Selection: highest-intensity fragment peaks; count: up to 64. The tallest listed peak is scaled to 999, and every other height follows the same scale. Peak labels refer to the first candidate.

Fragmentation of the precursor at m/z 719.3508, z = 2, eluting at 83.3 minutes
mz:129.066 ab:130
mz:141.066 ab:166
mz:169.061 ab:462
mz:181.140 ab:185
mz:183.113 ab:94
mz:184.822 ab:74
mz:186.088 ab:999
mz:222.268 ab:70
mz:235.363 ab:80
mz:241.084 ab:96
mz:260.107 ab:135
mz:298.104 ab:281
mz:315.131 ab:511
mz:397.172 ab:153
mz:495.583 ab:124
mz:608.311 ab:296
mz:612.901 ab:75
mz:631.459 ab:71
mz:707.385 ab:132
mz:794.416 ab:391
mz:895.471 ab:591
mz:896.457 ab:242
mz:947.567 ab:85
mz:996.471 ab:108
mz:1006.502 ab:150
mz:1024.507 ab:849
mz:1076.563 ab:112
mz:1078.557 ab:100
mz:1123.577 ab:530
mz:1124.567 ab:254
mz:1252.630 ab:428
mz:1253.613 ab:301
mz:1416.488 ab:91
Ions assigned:
y1 +R(+6) 181.140
y4 +TYY 608.311
y5 +V 707.385
y6 +S 794.416
y7 +T 895.471
y8 +E 1024.507
y9 +V 1123.577
y10 +E 1252.630
b2 +GQ 186.088
b3 +E 315.131
y8-H2O 1006.502
b2-NH3 169.061
b3-NH3 298.104
b4-NH3 397.172
Best hit: GQEVETSVTYYR(+6)
Conf.: 99%
Monoisotopic mass: 1436.6879 Da
Precursor error: -0.6 ppm
Bond coverage: 8 of 11
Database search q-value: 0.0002
Protein's organism: Homo sapiens
Measured neutral mass: 1436.687 Da

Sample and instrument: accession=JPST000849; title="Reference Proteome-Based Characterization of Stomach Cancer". Species: Homo sapiens. Protein digestion was performed with trypsin. These are HCD spectra acquired on Q Exactive.